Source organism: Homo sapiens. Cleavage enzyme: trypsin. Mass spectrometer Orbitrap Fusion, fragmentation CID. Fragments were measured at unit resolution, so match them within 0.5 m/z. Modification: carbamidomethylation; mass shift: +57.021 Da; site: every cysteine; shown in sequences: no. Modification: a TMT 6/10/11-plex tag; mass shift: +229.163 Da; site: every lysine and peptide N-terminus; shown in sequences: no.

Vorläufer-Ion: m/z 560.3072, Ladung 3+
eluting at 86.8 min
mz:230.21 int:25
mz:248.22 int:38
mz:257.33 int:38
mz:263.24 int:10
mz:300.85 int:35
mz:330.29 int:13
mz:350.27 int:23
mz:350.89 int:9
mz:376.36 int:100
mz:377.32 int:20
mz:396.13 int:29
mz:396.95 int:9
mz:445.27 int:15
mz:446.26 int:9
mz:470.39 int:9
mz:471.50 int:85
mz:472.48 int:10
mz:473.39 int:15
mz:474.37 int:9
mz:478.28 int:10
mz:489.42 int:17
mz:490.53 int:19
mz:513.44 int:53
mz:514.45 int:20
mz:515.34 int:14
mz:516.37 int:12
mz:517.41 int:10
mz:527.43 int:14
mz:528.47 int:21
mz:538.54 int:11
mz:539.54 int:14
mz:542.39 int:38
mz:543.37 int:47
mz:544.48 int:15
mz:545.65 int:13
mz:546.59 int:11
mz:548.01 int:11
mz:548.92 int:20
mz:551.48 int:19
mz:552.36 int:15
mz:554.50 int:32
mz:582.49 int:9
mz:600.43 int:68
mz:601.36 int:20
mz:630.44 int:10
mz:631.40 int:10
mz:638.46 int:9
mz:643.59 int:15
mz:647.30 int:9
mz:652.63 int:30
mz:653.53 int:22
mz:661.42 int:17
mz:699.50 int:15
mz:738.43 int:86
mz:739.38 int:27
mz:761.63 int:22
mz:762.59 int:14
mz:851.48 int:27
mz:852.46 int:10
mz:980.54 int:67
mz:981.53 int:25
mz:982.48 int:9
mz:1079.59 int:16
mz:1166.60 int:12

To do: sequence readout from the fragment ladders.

Precursor at m/z 560.3072 and 3+, hence neutral mass 1677.900 Da.

From a start of water plus a proton (19.018), the y ions read from the C-terminal end:
y1 376.36: +357.34 = K(+229.16)
y2 513.44: +137.08 = H
y3 600.43: +86.99 = S
y4 699.50: +99.07 = V
Interval from the last y ion to the full peptide (MH+): 979.41 = a gap, not read here

With a proton (1.007) as the starting point, the b ladder from the N-terminus reads:
b(n) 738.43: +737.42 = a gap, not read here
b(n) 851.48: +113.05 = L/I
b(n) 980.54: +129.06 = E
b(n) 1079.59: +99.05 = V
b(n) 1166.60: +87.01 = S
Difference between MH+ less water and the last b ion: 494.30 = a mass that would fit H + K(+229.16)

Partial sequence: (737.42 Da)LEVSHK. I and L are not distinguished.

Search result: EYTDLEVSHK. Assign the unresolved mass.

(tmt)-EYTD accounts for the 737.42 gap (calc. 737.343).
Peptide mass: 1677.898 Da (calculated).

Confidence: very high
Annotation: 257.33 (y2++), 300.85 (y3++), 350.27 (y4++), 376.36 (y1), 377.32 (y1 isotope), 471.50 (y6++), 513.44 (y2), 514.45 (y2 isotope), 554.50 (precursor-H2O+++), 600.43 (y3), 601.36 (y3 isotope), 643.59 (b9-H2O++), 652.63 (b9++), 699.50 (y4), 738.43 (b4), 739.38 (b4 isotope), 851.48 (b5), 852.46 (b5 isotope), 980.54 (b6), 981.53 (b6 isotope), 1079.59 (b7), 1166.60 (b8)